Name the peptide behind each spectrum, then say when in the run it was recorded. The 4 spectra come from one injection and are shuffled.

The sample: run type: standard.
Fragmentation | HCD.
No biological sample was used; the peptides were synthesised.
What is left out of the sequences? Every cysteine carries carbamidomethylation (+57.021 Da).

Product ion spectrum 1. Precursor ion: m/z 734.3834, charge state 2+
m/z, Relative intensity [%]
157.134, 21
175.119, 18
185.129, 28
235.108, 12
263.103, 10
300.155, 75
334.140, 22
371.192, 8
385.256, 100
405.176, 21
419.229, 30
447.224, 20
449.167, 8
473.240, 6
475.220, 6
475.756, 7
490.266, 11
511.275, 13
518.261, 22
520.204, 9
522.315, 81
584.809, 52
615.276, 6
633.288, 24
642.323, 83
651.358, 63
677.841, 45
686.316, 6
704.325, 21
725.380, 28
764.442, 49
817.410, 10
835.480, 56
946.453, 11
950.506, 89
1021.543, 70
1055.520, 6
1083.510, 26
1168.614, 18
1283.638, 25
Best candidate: LADFADALEHPLR, secure
Fragment annotation:
ion	m/z
a2	157.134
y1	175.119
b2	185.129
int DF-CO	235.108
int DF	263.103
b3	300.155
int ADF	334.140
int ADAL	371.192
y3	385.256
int ADFA	405.176
a4	419.229
b4	447.224
int DFAD	449.167
y8++	475.756
a5	490.266
y9++	511.275
b5	518.261
y4	522.315
y10++	584.809
b6-H2O	615.276
b6	633.288
y11++	642.323
y5	651.358
y12++	677.841
b7-H2O	686.316
b7	704.325
parent-H2O++	725.380
y6	764.442
b8	817.410
y7	835.480
b9	946.453
y8	950.506
y9	1021.543
a10	1055.520
b10	1083.510
y10	1168.614
y11	1283.638
Eluted at 42.9 min

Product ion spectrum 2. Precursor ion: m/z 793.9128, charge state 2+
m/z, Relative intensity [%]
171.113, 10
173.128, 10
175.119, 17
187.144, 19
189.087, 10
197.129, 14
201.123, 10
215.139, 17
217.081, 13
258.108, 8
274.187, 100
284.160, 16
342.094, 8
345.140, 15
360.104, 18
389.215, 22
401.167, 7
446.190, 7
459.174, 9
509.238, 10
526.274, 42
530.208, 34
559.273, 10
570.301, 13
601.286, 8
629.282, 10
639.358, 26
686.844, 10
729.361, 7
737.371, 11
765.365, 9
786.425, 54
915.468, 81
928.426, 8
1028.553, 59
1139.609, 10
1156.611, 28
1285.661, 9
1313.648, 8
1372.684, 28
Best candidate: LTSEQLEFIHDVR, secure
Fragment annotation:
ion	m/z
y1	175.119
a2	187.144
int TS	189.087
b2-H2O	197.129
b2	215.139
int SE	217.081
int EQ	258.108
y2	274.187
b3-H2O	284.160
int SEQ	345.140
y3	389.215
int TSEQ	446.190
y4	526.274
b5	559.273
y9-NH3++	570.301
y5	639.358
y11++	686.844
y12++	737.371
y6	786.425
y7	915.468
y8	1028.553
y9	1156.611
y10	1285.661
b11	1313.648
y11	1372.684
Eluted at 37.2 min

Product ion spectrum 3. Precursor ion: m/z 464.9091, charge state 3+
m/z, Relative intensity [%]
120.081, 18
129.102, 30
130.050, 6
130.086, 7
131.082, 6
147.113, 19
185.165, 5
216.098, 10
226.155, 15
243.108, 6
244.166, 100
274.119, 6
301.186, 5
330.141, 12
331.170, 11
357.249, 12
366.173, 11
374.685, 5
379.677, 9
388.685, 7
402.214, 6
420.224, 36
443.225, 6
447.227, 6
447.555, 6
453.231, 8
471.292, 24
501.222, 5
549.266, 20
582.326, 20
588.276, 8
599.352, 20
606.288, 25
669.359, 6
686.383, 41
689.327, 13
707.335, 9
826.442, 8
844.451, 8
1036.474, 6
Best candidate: KGSFEGTSQNLPK, secure
Fragment annotation:
ion	m/z
Imm-F	120.081
y1-H2O	129.102
y1-NH3	130.086
y1	147.113
int SQ	216.098
y2-H2O	226.155
int QN	243.108
y2	244.166
int SQN	330.141
y3	357.249
b8-H2O++	388.685
b4-H2O	402.214
b4	420.224
int SQNL	443.225
y4	471.292
b5	549.266
y5-NH3	582.326
b6-H2O	588.276
y5	599.352
b6	606.288
y6-NH3	669.359
y6	686.383
b7-H2O	689.327
b7	707.335
y8-H2O	826.442
y8	844.451
b10	1036.474
Eluted at 21.0 min

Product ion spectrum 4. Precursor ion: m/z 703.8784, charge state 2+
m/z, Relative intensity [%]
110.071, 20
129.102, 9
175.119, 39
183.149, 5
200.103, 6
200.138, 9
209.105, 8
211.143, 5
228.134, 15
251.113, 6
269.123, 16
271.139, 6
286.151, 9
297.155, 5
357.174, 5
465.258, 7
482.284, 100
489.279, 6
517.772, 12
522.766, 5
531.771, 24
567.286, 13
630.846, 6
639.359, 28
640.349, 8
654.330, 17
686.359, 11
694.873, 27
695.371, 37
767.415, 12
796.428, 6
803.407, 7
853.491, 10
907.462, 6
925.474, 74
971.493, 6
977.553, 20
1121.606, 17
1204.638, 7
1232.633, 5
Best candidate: ERGSPLLGDHAVR, secure
Fragment annotation:
ion	m/z
Imm-H	110.071
y1	175.119
int PL-CO	183.149
int HA	209.105
int PL	211.143
b2-NH3	269.123
b2	286.151
y4-NH3	465.258
y4	482.284
y9++	489.279
b10-H2O++	522.766
b10++	531.771
b11++	567.286
y12-NH3++	630.846
y12++	639.359
y6	654.330
parent-H2O++	694.873
parent-NH3++	695.371
y7	767.415
b9-H2O	907.462
b9	925.474
y9	977.553
y11	1121.606
a12	1204.638
b12	1232.633
Eluted at 21.9 min